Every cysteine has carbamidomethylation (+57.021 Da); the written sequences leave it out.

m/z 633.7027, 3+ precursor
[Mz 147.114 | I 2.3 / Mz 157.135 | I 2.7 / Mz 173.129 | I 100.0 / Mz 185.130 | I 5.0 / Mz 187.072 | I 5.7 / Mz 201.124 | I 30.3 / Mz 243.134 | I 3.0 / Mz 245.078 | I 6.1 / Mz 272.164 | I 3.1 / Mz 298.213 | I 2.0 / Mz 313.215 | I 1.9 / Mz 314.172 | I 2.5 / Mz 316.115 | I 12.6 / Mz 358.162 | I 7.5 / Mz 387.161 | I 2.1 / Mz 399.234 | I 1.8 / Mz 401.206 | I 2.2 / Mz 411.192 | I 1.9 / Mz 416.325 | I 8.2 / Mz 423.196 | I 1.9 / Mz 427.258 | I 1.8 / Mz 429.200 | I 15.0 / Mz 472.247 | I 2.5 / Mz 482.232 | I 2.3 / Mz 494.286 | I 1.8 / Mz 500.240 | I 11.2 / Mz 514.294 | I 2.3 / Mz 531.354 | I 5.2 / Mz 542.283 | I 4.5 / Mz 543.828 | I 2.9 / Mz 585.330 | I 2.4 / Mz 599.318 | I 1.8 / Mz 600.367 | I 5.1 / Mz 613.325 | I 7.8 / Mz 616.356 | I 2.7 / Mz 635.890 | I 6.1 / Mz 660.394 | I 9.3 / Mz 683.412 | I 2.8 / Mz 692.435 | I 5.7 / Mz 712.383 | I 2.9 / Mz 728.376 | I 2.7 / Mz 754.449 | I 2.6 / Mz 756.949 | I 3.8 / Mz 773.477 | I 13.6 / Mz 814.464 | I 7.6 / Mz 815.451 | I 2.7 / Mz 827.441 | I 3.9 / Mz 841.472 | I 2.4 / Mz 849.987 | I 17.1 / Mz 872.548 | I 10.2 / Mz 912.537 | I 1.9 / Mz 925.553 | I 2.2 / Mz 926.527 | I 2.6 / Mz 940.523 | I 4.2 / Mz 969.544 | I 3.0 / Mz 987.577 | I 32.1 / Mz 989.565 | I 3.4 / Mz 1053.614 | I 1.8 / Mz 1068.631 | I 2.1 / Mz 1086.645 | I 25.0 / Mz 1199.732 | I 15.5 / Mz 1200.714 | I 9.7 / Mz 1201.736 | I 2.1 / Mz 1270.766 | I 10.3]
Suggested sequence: SLADELALVDVLEDK[Dimethyl]LK
Probability: 85%
Alternatives: SLADELALVDVLEDKLK[Dimethyl] - 5%
Too few site-determining ions to place the modification firmly.
PTMs: dimethylation on K15
Elemental formula: C85H147N19O29
Calculated monoisotopic mass: 1898.0612 Da
Precursor mass error: +13.2 ppm
Protein match: L-lactate dehydrogenase B chain (LDHB, P07195)
Residues: 44-60
Organism: Homo sapiens
Neutral mass: 1898.086 Da
Stretches of unproven order: S1-L2, K15-L16
Peaks accounted for, assuming the first: 173.129 a2, 987.577 y8, 201.124 b2, 1086.645 y9, 849.987 y15++, 1199.732 y10, 429.200 int LADE, 773.477 y6, 316.115 int ADE, 1270.766 y11, 872.548 y7, 660.394 y5, 416.325 y3, 814.464 y14++, 358.162 int DEL, 635.890 y11++, 245.078 int DE, 187.072 int AD, 692.435 y12++, 531.354 y4, 600.367 y10++, 185.130 int LA, 756.949 y13++, 272.164 b3, 243.134 int EL, 543.828 y9++, 157.135 int LA-CO, 314.172 int ELA, 841.472 y15-NH3++, 147.114 y1, 401.206 int EDK[Dimethyl], 1068.631 y9-H2O, 298.213 int LAL, 427.258 int ELAL, 494.286 y8++

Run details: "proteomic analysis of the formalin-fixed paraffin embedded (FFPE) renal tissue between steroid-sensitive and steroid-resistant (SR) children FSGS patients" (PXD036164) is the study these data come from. organism=Homo sapiens. Recorded for this sample: material: kidney biopsy, formalin-fixed paraffin-embedded; clinical group: focal segmental glomerulosclerosis (children). The sample was digested using trypsin. The measurements used Q Exactive HF as the mass spectrometer and HCD for fragmentation.